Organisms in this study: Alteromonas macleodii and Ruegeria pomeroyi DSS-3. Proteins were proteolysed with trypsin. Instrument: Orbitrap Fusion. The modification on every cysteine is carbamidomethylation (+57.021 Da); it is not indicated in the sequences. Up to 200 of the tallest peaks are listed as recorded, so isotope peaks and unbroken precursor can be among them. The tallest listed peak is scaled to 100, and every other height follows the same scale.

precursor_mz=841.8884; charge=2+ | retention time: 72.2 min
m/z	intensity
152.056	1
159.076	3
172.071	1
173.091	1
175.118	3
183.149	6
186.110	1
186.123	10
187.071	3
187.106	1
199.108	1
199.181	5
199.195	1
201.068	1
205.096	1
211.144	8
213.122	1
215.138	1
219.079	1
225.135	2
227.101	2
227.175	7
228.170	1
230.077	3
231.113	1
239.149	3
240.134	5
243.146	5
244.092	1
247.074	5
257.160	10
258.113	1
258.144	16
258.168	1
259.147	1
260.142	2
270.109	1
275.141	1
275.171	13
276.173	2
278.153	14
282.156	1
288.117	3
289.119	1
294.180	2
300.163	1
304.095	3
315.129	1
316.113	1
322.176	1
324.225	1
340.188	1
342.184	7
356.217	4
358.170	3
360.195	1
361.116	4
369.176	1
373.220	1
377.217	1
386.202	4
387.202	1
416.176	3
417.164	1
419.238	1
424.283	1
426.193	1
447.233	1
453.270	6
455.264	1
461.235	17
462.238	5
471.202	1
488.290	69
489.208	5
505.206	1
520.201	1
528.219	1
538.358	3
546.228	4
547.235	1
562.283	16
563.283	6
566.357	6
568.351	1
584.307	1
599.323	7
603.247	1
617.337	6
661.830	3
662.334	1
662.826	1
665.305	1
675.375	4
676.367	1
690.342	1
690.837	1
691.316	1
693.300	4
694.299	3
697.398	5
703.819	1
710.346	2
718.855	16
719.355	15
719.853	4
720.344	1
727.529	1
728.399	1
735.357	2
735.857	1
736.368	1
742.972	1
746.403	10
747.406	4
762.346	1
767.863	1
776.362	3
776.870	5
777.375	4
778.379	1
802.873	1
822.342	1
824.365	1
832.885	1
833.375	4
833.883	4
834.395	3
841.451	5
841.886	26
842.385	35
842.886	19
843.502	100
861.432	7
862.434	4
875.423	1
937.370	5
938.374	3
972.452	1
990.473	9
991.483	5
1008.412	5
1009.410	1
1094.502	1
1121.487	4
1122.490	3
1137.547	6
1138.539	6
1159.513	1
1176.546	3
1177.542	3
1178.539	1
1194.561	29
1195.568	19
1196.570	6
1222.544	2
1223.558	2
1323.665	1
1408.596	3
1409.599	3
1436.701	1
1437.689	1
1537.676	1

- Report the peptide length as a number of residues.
  Number of residues: 16.

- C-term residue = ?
  It is lysine (K).

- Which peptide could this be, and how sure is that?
  MDGGKGFEDALTGEQK - 99%

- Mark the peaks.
  219.079	a2
230.077	internal DGG
243.146	internal GGK
247.074	b2
257.160	y2-18
258.144	y2-17
259.147	y2-17 M+1
270.109	internal TGE-18
275.171	y2
276.173	y2 M+1
288.117	internal TGE
289.119	internal TGE M+1
304.095	b3
315.129	internal GEQ
316.113	internal EDA
358.170	internal DGGK
361.116	b4
386.202	y3-18
387.202	y3-18 M+1
416.176	internal TGEQ
461.235	y4
462.238	y4 M+1
471.202	b5-18
489.208	b5
528.219	b6-18
546.228	b6
547.235	b6 M+1
562.283	y5
563.283	y5 M+1
661.830	y12^2+
662.334	y12^2+ M+1
665.305	a7
675.375	y6
690.342	y13^2+
693.300	b7
694.299	b7 M+1
710.346	y14-17^2+
718.855	y14^2+
719.355	y14^2+ M+1
719.853	y14^2+ M+2
728.399	y7-18
746.403	y7
747.406	y7 M+1
767.863	y15-17^2+
776.362	y15^2+
776.870	y15^2+ M+1
777.375	y15^2+ M+2
822.342	b8
832.885	p-18^2+
833.375	p-17^2+
833.883	p-17^2+ M+1
841.886	p^2+
842.385	p^2+ M+1
842.886	p^2+ M+2
861.432	y8
862.434	y8 M+1
937.370	b9
938.374	b9 M+1
972.452	y9-18
990.473	y9
991.483	y9 M+1
1008.412	b10
1009.410	b10 M+1
1121.487	b11
1122.490	b11 M+1
1137.547	y10
1176.546	y11-18
1177.542	y11-18 M+1
1178.539	y11-18 M+2
1194.561	y11
1195.568	y11 M+1
1196.570	y11 M+2
1222.544	b12
1408.596	b14
1409.599	b14 M+1
1436.701	y14

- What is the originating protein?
  NADH-quinone oxidoreductase subunit D (nuoD, Q5LPR7, Ruegeria pomeroyi), residues 2 to 17.

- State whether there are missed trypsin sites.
  Missed cleavages: 1; C-terminal to K5.

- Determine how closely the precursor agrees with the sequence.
  Theory gives m/z 841.8882; the error is then +0.3 ppm.